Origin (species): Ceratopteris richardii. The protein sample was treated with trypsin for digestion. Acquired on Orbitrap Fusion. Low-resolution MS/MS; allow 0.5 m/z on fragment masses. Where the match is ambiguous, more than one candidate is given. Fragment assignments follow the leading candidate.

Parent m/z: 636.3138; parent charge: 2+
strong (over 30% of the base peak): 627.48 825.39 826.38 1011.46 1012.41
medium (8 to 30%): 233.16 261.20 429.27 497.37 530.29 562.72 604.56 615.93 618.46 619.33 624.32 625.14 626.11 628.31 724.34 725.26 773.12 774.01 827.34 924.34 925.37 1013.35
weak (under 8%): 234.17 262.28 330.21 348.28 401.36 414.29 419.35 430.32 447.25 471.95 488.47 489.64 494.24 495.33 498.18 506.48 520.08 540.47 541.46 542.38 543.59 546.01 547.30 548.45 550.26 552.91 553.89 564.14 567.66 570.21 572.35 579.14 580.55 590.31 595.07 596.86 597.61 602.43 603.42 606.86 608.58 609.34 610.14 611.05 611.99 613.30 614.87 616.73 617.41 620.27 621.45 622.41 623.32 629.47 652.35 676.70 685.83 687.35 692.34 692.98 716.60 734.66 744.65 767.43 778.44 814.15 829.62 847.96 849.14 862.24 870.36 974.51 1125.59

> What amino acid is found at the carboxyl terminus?
That is lysine (K).

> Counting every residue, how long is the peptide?
Its length is 11 residues.

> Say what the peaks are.
a2 at 233.16, b2 at 261.20, b3-H2O at 330.21, b3 at 348.28, a4 at 419.35, b4-H2O at 429.27, b4-H2O M+1 at 430.32, b4 at 447.25, y4 at 494.24, y9-H2O^2 at 497.37, b5-H2O at 530.29, b5 at 548.45, y10^2 at 562.72, y5 at 609.34, prec-H2O^2 at 627.48, y6 at 724.34, b7 at 778.44, y7 at 825.39, y8 at 924.34, y8 M+1 at 925.37, y9 at 1011.46, b10 at 1125.59

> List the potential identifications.
FLSVTDDSLM(ox)K - 99%

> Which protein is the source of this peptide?
Histidine kinase/HSP90-like ATPase domain-containing protein (KP509_31G021500, A0A8T2QW36), residues 150 to 160.

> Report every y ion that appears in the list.
y4, y5, y6, y7, y8, y9 and y10.

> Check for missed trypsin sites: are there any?
None.

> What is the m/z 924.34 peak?
For m/z 924.34, the assignment is y8: the last 8 residues (VTDDSLMK), charge 1+.